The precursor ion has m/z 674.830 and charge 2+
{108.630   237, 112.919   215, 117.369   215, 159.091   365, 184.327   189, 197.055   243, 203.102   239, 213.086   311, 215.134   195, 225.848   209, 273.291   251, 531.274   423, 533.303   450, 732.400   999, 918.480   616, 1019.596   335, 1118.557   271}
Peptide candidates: {"ETAEWAQGTISR": "90%"}
Modified residues: none
Share of listed intensity explained: 56%
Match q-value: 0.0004
Protein match: Importin N-terminal domain-containing protein (LOC112284502, A9TD66)
Location: 859-870
Species: Physcomitrium patens
Identified fragments: 159.091 imm(W), 203.102 a2+, 213.086 b2-H2O+, 533.303 y5+, 732.400 y7+, 918.480 y8+, 1118.557 y10+

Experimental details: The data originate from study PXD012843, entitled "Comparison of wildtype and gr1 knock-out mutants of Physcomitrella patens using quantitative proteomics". Taxon: Physcomitrium patens. For digestion, trypsin was used. MS2 spectra: HCD, acquired on Q Exactive.